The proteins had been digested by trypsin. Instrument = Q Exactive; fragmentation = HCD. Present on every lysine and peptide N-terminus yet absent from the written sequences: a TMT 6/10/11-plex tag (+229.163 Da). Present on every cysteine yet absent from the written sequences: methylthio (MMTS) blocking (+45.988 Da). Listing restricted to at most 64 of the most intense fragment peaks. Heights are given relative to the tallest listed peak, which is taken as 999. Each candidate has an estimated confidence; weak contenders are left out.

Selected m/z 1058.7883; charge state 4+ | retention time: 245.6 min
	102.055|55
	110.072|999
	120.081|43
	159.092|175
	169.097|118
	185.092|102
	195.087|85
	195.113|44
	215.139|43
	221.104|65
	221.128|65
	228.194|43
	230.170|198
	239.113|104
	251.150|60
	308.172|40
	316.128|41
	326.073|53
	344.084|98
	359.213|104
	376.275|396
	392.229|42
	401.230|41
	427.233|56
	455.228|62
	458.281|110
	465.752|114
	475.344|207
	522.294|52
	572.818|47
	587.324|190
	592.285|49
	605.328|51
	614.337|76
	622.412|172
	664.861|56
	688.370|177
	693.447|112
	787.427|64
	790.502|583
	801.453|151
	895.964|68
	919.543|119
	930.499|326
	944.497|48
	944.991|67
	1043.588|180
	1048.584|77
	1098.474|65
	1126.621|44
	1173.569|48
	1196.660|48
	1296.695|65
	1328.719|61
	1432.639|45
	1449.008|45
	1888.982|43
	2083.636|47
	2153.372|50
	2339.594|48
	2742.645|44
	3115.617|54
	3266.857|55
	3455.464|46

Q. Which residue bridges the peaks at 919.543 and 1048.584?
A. Measured gap 129.041 versus residue mass 129.043: a match to glutamate (E).

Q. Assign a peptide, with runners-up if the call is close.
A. EVETIELTTTNLEWLHGCPPPYHTFEEPAFVK
Estimated confidence: very high

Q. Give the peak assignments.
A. 376.275 y1; 475.344 y2; 622.412 y3; 693.447 y4; 790.502 y5; 919.543 y6; 1048.584 y7; 1296.695 y9; 895.964 y13++; 944.497 y14++; 359.213 b1; 458.281 b2; 587.324 b3; 688.370 b4; 801.453 b5; 930.499 b6; 1043.588 b7; 1888.982 b14; 1126.621 b8-H2O; 1328.719 b10-H2O; 169.097 internal PA; 195.087 internal HG; 195.113 internal PP; 215.139 internal TI; 221.104 internal HT-H2O; 239.113 internal HT; 251.150 internal LH; 308.172 internal LHG; 316.128 internal EW; 344.084 internal HGC; 455.228 internal PPPY; 592.285 internal PPPYH; 102.055 immonium E; 110.072 immonium H; 120.081 immonium F; 159.092 immonium W; 230.170 intact tag; 944.991 y14++ isotope

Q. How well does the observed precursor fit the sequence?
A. Against the calculated m/z of 1058.7836, the error is +4.5 ppm.

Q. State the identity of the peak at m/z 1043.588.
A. For m/z 1043.588, the assignment is b7: the first 7 residues (EVETIEL), charge 1+.